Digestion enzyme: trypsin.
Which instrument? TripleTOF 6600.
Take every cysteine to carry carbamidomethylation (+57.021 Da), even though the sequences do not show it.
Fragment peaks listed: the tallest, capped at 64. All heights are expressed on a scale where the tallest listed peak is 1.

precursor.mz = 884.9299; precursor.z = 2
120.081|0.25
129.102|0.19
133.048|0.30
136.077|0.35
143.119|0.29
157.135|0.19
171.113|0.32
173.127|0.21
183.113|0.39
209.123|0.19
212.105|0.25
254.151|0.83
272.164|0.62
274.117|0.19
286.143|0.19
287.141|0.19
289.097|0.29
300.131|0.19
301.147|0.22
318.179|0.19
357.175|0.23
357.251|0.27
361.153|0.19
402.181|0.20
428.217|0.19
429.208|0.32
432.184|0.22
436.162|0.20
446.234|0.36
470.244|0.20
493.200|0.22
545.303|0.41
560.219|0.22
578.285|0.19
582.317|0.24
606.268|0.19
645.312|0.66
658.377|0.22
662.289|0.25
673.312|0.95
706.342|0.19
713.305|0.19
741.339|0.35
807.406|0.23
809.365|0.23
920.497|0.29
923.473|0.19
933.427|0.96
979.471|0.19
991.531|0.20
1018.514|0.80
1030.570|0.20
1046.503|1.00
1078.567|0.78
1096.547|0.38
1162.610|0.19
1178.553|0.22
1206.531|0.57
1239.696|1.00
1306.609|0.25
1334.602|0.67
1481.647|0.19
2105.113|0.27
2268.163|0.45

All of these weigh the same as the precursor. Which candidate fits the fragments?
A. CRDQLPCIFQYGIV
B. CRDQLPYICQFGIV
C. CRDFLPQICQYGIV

B. b and y ions matched in the spectrum: 5 for A, 9 for B and 2 for C.

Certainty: high
Identified fragments:
  1096.55 y9
  560.22 b4
  673.31 b5
  933.43 b7
  1046.50 b8
  1206.53 b9
  1334.60 b10
  1481.65 b11
  741.34 b11^2
  645.31 a5
  1018.51 a8
  318.18 FGI internal
  357.18 DQL internal
  402.18 ICQ internal
  436.16 CQF internal
  809.37 PYICQF internal
  120.08 imm F
  136.08 imm Y